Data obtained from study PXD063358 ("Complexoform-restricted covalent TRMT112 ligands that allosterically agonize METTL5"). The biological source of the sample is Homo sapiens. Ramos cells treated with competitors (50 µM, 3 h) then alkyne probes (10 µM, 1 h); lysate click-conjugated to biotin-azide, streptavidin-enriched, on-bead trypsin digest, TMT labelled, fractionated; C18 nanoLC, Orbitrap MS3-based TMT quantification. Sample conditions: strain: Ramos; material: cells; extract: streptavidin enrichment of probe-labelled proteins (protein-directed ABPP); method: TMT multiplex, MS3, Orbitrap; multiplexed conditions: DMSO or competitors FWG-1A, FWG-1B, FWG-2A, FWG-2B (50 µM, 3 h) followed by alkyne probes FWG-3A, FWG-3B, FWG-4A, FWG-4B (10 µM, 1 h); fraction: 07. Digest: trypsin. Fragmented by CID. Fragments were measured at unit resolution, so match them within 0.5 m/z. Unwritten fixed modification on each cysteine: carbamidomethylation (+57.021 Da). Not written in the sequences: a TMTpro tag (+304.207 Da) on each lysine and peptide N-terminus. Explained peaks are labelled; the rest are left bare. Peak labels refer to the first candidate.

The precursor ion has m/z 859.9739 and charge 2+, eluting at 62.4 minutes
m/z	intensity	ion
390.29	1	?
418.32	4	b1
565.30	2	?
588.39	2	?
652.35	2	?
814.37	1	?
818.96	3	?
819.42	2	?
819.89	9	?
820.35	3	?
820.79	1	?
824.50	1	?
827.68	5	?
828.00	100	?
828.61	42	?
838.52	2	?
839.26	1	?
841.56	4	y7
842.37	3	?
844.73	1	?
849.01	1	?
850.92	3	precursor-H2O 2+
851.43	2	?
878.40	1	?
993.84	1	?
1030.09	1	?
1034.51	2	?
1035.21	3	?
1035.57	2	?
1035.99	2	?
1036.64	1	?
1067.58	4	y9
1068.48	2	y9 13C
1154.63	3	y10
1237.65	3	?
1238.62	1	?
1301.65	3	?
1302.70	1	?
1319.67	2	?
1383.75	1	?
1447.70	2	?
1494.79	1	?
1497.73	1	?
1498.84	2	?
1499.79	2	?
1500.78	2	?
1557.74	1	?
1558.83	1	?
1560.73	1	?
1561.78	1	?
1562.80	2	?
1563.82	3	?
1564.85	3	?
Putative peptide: LM[Oxidation]SPENTLLQPR
Est. probability: 0.90
Molecular formula: C68[13C]7H128N18[15N]2O23S
Precursor error: -1.5 ppm
Explained intensity: 8%
Source protein: DEP domain-containing mTOR-interacting protein (DEPTOR, Q8TB45)
Measured neutral mass: 1717.933 Da
Order not shown by the fragments: P4-E5, N6-R12